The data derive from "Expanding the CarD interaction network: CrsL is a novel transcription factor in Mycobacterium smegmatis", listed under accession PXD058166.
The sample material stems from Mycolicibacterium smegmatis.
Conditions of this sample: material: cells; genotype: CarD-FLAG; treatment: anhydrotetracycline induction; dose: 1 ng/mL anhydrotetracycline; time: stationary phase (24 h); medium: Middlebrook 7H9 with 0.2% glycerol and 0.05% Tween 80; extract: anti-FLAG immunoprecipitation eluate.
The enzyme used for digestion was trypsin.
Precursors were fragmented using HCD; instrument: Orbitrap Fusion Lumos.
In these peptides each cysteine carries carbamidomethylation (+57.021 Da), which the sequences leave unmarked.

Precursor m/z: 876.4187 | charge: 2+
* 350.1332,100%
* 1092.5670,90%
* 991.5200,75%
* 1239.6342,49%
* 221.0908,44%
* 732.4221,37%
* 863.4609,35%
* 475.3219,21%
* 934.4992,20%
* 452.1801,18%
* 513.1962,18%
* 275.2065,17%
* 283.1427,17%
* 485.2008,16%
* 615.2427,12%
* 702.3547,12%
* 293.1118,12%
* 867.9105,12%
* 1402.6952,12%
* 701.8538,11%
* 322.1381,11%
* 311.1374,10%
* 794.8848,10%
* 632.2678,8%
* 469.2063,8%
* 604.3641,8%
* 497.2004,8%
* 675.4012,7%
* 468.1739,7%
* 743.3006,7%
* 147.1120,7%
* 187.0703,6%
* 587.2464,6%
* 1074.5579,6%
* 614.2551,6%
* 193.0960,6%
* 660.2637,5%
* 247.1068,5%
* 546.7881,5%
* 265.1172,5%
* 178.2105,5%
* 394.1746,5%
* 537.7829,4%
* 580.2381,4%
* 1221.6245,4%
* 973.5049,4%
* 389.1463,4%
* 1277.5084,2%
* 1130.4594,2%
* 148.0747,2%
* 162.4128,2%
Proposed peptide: YGEYFTGAMGAESIKK
Confidence: 99%
Other contenders: none found
Modified residues: none; Molecular formula: C79H118N18O25S; Error: -0.4 ppm; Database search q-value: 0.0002; Taxon: Mycolicibacterium smegmatis; Precursor neutral mass: 1750.823 Da
Assignments:
- 147.1120: y1
- 275.2065: y2
- 475.3219: y4
- 604.3641: y5
- 675.4012: y6
- 732.4221: y7
- 863.4609: y8
- 934.4992: y9
- 991.5200: y10
- 1092.5670: y11
- 546.7881: y11^2
- 1239.6342: y12
- 1402.6952: y13
- 701.8538: y13^2
- 794.8848: y15^2
- 221.0908: b2
- 350.1332: b3
- 513.1962: b4
- 660.2637: b5
- 1277.5084: b12
- 973.5049: y10-H2O
- 1074.5579: y11-H2O
- 537.7829: y11-H2O^2
- 1221.6245: y12-H2O
- 743.3006: b6-H2O
- 1130.4594: b11-H2O
- 193.0960: a2
- 322.1381: a3
- 485.2008: a4
- 632.2678: a5
- 867.9105: p-NH3^2
- 187.0703: internal-GE
- 265.1172: internal-EY-CO
- 283.1427: internal-YF-CO
- 293.1118: internal-EY
- 311.1374: internal-YF
- 389.1463: internal-MGAE
- 469.2063: internal-YFTG
- 497.2004: internal-GEYF
- 702.3547: y13^2+i